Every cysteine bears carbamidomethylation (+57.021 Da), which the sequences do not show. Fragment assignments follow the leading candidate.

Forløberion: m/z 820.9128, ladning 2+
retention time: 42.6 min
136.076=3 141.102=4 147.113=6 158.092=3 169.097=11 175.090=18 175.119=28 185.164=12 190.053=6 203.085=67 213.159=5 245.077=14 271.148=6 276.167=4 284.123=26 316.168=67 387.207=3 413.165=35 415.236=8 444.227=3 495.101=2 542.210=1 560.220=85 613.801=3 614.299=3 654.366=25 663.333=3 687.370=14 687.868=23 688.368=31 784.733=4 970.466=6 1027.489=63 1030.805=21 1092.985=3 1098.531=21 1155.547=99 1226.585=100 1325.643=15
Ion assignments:
* 158.092 = y(1)-NH3
* 175.090 = a(2)
* 175.119 = y(1)
* 185.164 = int LV-CO
* 203.085 = b(2)
* 213.159 = int LV
* 316.168 = b(3)
* 415.236 = b(4)
* 613.801 = y(13)^2+
* 614.299 = y(13)^2+ 13C
* 654.366 = y(6)
* 663.333 = y(14)^2+
* 970.466 = y(9)
* 1027.489 = y(10)
* 1098.531 = y(11)
* 1155.547 = y(12)
* 1226.585 = y(13)
* 1325.643 = y(14)
Proposed sequence: AMLVAGAGSNDTAHAVR
Estimated confidence: 99%
Modifications: none | Monoisotopic mass: 1639.8100 Da | Explained intensity: 64% | Bonds covered: 9 of 16 | Neutral mass: 1639.811 Da | Residues whose order the peaks leave open: A1-M2, S9-D11, T12-V16

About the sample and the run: The digestion used trypsin. Data acquired on Q Exactive.